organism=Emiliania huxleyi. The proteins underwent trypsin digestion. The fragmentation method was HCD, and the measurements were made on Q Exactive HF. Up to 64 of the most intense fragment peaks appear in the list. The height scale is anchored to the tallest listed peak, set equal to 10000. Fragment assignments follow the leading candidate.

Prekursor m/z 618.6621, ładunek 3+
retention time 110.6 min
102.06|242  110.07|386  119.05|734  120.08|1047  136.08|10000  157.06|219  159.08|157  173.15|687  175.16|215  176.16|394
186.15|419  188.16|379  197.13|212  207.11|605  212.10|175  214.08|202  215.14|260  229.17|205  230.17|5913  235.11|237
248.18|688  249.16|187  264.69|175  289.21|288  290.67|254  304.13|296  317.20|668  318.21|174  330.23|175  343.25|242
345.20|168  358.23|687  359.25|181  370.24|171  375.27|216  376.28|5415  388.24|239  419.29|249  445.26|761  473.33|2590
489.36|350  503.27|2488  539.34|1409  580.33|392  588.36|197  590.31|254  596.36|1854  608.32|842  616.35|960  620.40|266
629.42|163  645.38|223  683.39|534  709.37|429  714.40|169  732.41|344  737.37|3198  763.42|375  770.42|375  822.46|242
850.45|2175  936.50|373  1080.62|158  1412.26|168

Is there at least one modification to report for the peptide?
The answer is yes: a TMT 6/10/11-plex tag on the N-terminus and a TMT 6/10/11-plex tag on K12.

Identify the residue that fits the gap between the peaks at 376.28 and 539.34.
The peaks are 163.06 apart, matching tyrosine (Y) with residue mass 163.06.

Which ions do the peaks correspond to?
376.28  y1
539.34  y2
596.36  y3
683.39  y4
770.42  y5
358.23  b1
445.26  b2
608.32  b3
737.37  b4
850.45  b5
359.25  y1-NH3
590.31  b3-H2O
330.23  a1
580.33  a3
709.37  a4
822.46  a5
159.08  internal AS
207.11  internal YA-CO
235.11  internal YA
102.06  immonium E
136.08  immonium Y
230.17  cleaved tag

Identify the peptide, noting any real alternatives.
[TMT6plex]-QSYEIYASSGYK[TMT6plex]
Match confidence: very high

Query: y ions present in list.
y1, y2, y3, y4 and y5.